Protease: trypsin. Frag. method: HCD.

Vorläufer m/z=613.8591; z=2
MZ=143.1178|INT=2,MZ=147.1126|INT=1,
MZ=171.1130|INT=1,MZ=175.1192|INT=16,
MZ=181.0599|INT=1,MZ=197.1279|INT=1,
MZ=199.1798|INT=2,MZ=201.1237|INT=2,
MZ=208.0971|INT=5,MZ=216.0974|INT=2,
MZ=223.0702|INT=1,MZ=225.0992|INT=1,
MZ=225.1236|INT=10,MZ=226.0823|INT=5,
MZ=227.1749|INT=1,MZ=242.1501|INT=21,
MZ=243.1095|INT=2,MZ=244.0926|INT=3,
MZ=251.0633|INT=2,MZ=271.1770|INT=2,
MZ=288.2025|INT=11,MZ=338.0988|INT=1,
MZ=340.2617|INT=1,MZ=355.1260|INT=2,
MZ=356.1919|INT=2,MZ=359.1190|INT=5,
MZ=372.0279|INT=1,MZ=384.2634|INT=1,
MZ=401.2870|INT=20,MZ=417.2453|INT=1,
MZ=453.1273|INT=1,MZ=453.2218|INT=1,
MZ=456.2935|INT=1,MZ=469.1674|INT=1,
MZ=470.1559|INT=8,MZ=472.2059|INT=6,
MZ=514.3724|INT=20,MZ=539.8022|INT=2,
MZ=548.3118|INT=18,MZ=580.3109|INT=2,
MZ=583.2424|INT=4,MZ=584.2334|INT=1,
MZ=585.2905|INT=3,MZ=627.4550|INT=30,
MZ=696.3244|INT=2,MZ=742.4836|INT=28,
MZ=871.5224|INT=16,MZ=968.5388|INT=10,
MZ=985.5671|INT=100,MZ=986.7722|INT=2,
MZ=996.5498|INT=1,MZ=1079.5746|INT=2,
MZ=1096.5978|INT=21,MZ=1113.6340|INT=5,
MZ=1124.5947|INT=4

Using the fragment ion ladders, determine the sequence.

Precursor m/z 613.8591, charge 2+, neutral mass 1225.704 Da.

y-ion series, C-terminus onward, starting at 19.018 (water plus a proton):
y1 175.1192: +156.1014 = R
y2 288.2025: +113.0833 = L/I
y3 401.2870: +113.0845 = L/I
y4 514.3724: +113.0854 = L/I
y5 627.4550: +113.0826 = L/I
y6 742.4836: +115.0286 = D
y7 871.5224: +129.0388 = E
y8 985.5671: +114.0447 = N
y9 1113.6340: +128.0669 = Q
Subtract the last y ion from the whole peptide (MH+): 113.08 = L/I

For the b series, read from the N-terminus and start from a proton (1.007):
b2 242.1501: +241.1428 = perhaps L/I + Q (order unknown)
b3 356.1919: +114.0418 = N

Peptide: IQNEDLIILR | calculated mass: 1225.703 Da. The mass differences alone cannot distinguish L from I.

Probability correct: 0.99
Marked peaks:
175.1192  y1
288.2025  y2
401.2870  y3
514.3724  y4
627.4550  y5
742.4836  y6
871.5224  y7
985.5671  y8
1113.6340  y9
242.1501  b2
356.1919  b3
271.1770  y2-NH3
384.2634  y3-NH3
968.5388  y8-NH3
1096.5978  y9-NH3
548.3118  y9-H2O^2
225.1236  b2-NH3
583.2424  b5-NH3
696.3244  b6-NH3
199.1798  LI-CO internal
216.0974  NE-CO internal
226.0823  NE-H2O internal
227.1749  LI internal
243.1095  QN internal
244.0926  NE internal
340.2617  LII internal
359.1190  NED internal
472.2059  NEDL internal